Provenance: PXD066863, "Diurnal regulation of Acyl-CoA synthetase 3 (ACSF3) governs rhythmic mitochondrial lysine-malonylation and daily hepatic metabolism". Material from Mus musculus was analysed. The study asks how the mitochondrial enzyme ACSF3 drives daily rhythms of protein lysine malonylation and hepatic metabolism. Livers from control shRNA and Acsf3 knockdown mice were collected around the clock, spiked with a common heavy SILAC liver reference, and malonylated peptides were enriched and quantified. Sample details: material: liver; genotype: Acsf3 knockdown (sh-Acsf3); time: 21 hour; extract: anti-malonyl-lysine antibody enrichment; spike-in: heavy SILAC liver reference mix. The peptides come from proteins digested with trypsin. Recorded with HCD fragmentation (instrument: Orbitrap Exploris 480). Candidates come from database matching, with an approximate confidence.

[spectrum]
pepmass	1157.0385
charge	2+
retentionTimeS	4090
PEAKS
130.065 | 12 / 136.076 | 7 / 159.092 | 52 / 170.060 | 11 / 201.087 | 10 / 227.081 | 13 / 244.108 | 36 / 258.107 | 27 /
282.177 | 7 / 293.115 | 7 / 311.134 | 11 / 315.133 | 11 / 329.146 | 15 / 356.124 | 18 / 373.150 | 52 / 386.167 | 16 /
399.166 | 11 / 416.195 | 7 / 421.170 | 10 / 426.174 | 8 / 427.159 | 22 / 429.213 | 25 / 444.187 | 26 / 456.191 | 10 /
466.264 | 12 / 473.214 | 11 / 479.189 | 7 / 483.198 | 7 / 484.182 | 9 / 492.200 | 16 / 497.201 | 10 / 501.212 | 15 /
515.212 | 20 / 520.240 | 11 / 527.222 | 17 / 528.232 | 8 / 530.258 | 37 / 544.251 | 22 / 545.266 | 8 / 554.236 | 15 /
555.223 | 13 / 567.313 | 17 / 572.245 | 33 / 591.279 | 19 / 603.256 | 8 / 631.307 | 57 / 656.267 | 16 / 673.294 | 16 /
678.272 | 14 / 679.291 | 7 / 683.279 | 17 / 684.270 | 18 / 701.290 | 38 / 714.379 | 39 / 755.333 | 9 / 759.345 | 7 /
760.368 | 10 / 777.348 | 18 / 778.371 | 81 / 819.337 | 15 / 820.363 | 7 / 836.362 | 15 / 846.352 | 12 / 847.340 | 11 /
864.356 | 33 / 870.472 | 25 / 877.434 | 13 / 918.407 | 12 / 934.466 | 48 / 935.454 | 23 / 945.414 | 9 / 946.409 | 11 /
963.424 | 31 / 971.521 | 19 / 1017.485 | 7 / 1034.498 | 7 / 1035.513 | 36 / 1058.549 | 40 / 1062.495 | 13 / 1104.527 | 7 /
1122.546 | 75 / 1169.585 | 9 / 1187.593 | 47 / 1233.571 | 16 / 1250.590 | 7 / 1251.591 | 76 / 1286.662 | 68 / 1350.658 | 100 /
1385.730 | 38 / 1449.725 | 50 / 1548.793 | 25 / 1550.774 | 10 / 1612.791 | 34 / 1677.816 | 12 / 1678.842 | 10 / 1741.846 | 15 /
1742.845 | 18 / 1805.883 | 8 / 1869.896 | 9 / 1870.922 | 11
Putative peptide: WGEAGAEYVVESTGVFTTM[Oxidation]EK[Label:13C(6)]
Reliability: very strong, 99%
Other contenders: none found
Modifications: oxidation on M19 and a heavy SILAC label on K21 | Elemental formula: C96[13C]6H151N23O36S | Monoisotopic mass: 2312.0614 Da | Bonds covered: 18 of 20 | Measured neutral mass: 2312.062 Da
Interpreted peaks:
ion	m/z
y12	1350.66
y6	778.37
y11	1251.59
y10	1122.55
y12-64	1286.66
y5	631.31
imm W	159.09
b3	373.15
y13	1449.73
y8	934.47
y11-64	1187.59
y10-64	1058.55
y6-64	714.38
y13-64	1385.73
b7	701.29
y4	530.26
y9	1035.51
b2	244.11
y14	1612.79
b8	864.36
b6	572.25
b9	963.42
int(GEA)	258.11
b4	444.19
y8-64	870.47
y14-64	1548.79
y3	429.21
y17(2+)	935.45
a6	544.25
y9-64	971.52
y15 13C	1742.85
b7-18	683.28
y11-18	1233.57
a7	673.29
b5	501.21
int(EAGA)	329.15
b6-18	554.24
a8	836.36
y15	1741.85
y7	877.43
b10	1062.50
b8-18	846.35
y4-64	466.26
int(GEAG)	315.13
a5	473.21
y6-18	760.37
int(GAEY)	421.17
int(EA)	201.09
y17	1869.90
b9-18	945.41
b4-18	426.17
y17-64	1805.88
imm Y	136.08
int(EY)	293.12
y2	282.18
a10	1034.50
b5-18	483.20
a4	416.20
y10-18	1104.53